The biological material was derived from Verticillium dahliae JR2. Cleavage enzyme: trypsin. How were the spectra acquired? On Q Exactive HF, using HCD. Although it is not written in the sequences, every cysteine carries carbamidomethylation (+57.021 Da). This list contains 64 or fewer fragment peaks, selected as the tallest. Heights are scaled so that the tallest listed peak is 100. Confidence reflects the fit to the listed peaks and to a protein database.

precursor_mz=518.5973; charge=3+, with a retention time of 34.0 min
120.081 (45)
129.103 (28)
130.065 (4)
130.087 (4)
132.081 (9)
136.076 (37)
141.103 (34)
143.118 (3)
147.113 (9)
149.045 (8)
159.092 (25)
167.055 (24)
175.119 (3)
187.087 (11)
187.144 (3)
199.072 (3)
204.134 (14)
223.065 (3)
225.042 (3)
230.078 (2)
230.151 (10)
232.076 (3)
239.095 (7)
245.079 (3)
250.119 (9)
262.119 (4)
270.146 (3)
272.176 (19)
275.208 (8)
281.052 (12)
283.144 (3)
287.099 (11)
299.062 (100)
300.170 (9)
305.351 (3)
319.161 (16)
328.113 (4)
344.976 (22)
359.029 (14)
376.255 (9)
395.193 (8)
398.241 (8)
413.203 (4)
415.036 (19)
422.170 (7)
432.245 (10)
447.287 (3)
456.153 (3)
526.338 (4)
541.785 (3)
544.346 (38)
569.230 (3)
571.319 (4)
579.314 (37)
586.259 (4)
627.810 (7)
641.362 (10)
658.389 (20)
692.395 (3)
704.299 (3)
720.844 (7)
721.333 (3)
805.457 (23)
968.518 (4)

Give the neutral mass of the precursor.
1552.770 Da, from (m/z − 1.00728) × 3.

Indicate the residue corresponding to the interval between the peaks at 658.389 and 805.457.
The match is phenylalanine (F): gap 147.068, residue mass 147.068.

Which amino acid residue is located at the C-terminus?
Lysine, i.e. K.

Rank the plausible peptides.
LWGDNYFNPATKK
P(correct): 99%

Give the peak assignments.
* 147.113 = y1
* 275.208 = y2
* 376.255 = y3
* 544.346 = y5
* 658.389 = y6
* 805.457 = y7
* 968.518 = y8
* 541.785 = y9^2+
* 627.810 = y11^2+
* 720.844 = y12^2+
* 300.170 = b2
* 586.259 = b5
* 129.103 = y1-18
* 130.087 = y1-17
* 526.338 = y5-18
* 641.362 = y6-17
* 569.230 = b5-17
* 272.176 = a2
* 270.146 = internal PAT
* 287.099 = internal GDN
* 398.241 = internal PATK
* 120.081 = F immonium
* 136.076 = Y immonium
* 159.092 = W immonium

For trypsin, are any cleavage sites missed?
1 missed, following K12.